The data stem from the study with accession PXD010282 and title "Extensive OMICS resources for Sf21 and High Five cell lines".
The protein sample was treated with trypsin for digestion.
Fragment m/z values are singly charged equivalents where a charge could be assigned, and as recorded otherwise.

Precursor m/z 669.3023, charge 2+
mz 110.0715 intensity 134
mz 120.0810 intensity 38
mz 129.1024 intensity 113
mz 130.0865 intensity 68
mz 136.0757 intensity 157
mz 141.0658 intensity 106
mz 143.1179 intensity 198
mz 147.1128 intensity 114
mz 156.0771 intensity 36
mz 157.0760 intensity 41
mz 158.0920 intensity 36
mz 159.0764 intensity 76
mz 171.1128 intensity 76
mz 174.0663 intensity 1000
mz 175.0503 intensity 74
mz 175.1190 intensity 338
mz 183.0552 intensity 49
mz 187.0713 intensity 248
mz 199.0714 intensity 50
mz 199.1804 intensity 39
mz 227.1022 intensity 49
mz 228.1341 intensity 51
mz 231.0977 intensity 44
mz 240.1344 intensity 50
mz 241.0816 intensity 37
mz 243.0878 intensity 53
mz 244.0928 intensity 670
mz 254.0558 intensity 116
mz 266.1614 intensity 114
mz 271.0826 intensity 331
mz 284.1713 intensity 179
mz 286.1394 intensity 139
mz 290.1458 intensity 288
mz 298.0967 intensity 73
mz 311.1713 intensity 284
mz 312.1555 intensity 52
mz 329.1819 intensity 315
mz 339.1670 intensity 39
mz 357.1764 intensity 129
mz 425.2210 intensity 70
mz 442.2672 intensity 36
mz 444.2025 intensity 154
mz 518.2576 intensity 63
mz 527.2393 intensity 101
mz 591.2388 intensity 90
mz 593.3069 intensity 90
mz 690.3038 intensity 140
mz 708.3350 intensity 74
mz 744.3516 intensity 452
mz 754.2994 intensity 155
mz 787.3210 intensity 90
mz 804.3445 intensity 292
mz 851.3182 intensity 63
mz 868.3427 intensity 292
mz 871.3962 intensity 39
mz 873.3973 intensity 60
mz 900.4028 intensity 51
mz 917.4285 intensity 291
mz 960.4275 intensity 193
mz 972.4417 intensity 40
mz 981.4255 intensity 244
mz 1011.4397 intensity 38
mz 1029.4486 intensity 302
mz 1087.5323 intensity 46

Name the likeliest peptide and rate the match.
1. ADGLLNYM(+15.99)C(+57.02)HK (confidence 99%)

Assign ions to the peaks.
147.1128 = y1, 284.1713 = y2, 444.2025 = y3, 591.2388 = y4, 754.2994 = y5, 868.3427 = y6, 981.4255 = y7, 187.0713 = b2, 244.0928 = b3, 357.1764 = b4, 129.1024 = y1-18, 130.0865 = y1-17, 266.1614 = y2-18, 527.2393 = y4-64, 690.3038 = y5-64, 804.3445 = y6-64, 851.3182 = y6-17, 917.4285 = y7-64, 1087.5323 = y9-64, 339.1670 = b4-18, 159.0764 = a2, 329.1819 = a4, 286.1394 = int(DGL), 110.0715 = Imm-H, 136.0757 = Imm-Y

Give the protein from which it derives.
LIM domain-containing protein (LOC118270026, A0A9R0D626, Spodoptera frugiperda), residues 131 to 141 (other genes whose proteins hold it: 2).

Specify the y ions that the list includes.
y1, y2, y3, y4, y5, y6 and y7.

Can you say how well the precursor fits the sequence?
Theory gives m/z 669.3025; the error is then -0.3 ppm.